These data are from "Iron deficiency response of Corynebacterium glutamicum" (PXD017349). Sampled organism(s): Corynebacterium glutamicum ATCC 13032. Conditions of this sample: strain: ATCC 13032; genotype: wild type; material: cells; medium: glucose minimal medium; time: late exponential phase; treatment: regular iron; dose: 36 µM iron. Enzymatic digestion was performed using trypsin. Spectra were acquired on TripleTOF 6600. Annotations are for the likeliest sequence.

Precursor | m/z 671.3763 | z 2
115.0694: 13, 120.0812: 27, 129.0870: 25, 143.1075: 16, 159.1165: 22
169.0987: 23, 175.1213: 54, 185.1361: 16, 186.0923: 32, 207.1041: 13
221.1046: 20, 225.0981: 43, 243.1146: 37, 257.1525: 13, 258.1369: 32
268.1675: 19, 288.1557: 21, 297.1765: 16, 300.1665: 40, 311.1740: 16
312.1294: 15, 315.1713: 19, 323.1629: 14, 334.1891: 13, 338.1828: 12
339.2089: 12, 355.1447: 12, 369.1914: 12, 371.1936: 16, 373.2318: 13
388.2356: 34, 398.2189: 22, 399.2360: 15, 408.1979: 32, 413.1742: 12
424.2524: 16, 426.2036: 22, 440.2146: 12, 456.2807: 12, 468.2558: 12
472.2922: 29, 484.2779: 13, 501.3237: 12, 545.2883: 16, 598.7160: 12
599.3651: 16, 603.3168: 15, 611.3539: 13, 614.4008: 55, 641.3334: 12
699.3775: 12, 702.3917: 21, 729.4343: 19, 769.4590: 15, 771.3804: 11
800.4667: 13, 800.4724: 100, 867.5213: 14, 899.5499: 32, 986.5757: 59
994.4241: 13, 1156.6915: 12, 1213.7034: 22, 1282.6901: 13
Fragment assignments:
175.1213 → y1 +R
388.2356 → y4 +AAA
501.3237 → y5 +L
614.4008 → y6 +L
729.4343 → y7 +D
800.4667 → y8 +A
899.5499 → y9 +V
986.5757 → y10 +S
1156.6915 → y12 +GL
1213.7034 → y13 +G
186.0923 → b2 +QG
243.1146 → b3 +G
300.1665 → y3-NH3
225.0981 → b3-H2O
338.1828 → b4-H2O
426.2036 → b5-NH3
315.1713 → int GGLS
Best candidate: QGGLSVADLLAAAR
P(correct): 99%
Formula: C57H100N18O19 | Theoretical neutral mass: 1340.7412 Da | Precursor error: -2.4 ppm | Matched intensity: 38% | Cleavages seen: 11 of 13 | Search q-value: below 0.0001 | Protein match: Hypothetical membrane protein (Cgl2690, Q8NM89) | Location: 248-261 | Precursor neutral mass: 1340.738 Da | Stretches of unproven order: none